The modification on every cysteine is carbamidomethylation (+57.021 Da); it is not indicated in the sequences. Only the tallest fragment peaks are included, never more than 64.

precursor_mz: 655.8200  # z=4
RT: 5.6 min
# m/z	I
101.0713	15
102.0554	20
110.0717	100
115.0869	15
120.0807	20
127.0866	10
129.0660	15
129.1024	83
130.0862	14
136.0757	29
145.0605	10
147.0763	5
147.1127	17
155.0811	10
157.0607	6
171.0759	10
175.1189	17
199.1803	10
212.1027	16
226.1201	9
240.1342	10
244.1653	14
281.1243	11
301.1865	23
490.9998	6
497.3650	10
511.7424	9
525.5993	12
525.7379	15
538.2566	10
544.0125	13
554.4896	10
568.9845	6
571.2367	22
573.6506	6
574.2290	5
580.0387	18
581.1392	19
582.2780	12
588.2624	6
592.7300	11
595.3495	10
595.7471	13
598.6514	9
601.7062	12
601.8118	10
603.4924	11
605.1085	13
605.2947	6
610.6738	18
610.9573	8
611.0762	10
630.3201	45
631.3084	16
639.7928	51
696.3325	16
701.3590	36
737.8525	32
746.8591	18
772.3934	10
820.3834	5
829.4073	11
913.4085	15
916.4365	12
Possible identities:
#1 SRSHTSEGAHLDITPNSGAAGNSAGPK at M+1 (prob. 0.90)
Monoisotopic mass: 2618.2433 Da
Explained intensity: 58%
Taxon: Homo sapiens
Observed mass: 2619.251 Da (M+1 peak)
Peak assignments: 110.0717: immonium H | 129.1024: y1-H2O | 639.7928: b12(2+) | 630.3201: y7 | 701.3590: y8 | 737.8525: b14-H2O(2+) | 301.1865: y3 | 102.0554: immonium E | 746.8591: b14(2+) | 147.1127: y1 | 696.3325: b13(2+) | 212.1027: internal-PN | 101.0713: internal-GA-CO | 913.4085: b9 | 525.7379: b10(2+) | 129.0660: internal-GA | 130.0862: y1-NH3 | 244.1653: y2 | 582.2780: b11(2+) | 829.4073: y10 | 127.0866: internal-GP-CO | 155.0811: internal-GP | 772.3934: y9 | 145.0605: internal-SG | 226.1201: internal-AGP

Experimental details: This sample is of Homo sapiens origin. Recorded for this sample: material: peripheral blood mononuclear cells; treatment: inflammatory stimulation plus dexamethasone; extract: cytoplasmic proteins. The digest was prepared with trypsin. Peptides were fragmented with HCD.